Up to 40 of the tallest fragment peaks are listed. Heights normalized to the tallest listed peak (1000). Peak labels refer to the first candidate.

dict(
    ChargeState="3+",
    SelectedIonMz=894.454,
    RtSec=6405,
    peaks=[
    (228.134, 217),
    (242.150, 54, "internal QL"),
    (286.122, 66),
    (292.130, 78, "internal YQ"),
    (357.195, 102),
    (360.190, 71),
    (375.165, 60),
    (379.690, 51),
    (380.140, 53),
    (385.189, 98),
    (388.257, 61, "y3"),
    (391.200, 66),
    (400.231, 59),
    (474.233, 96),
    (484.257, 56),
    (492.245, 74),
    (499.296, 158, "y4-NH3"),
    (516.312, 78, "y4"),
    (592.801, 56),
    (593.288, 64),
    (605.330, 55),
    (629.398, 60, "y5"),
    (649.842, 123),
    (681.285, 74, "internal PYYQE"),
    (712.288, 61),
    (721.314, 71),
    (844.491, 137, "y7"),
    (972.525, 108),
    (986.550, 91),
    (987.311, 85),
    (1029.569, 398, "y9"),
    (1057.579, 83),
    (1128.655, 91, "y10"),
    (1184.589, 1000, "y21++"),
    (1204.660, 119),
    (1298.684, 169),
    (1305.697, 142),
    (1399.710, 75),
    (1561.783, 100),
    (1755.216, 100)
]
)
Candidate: AELTNSGSPYYQELVGQSQLQLQK
Confidence: probable
Competing matches: none
Formula: C117H185N31O41 | Intensity explained: 46% | Backbone bonds with an ion: 7 of 23 | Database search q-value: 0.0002 | Protein's organism: Mus musculus | Neutral mass: 2680.340 Da
Another precursor seems to contribute: VQYTLPDGSTLDVGPAR, charge 2, m/z 894.96; its peaks: b2 228.134, b3 391.200, y4 400.231, b4 492.245, b5 605.330, y15 1561.783

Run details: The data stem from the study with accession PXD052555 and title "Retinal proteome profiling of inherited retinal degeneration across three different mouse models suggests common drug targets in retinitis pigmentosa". The origin of the sample is Mus musculus. Frozen retinas ground in liquid nitrogen, lysed in SDC buffer, reduced with TCEP, alkylated with chloroacetamide, digested with Lys-C and trypsin, desalted on C18; label-free DDA LC-MS/MS on Q Exactive, MaxQuant/MaxLFQ quantification. Sample conditions: material: retina; genotype: Pde6b rd10 homozygous; health: retinitis pigmentosa model; time: postnatal day 38; setting: dark rearing to postnatal day 28, then cyclic light rearing for 9 days; sex: female. The protease used was trypsin. For these measurements the instrument was Q Exactive and fragmentation was done by HCD.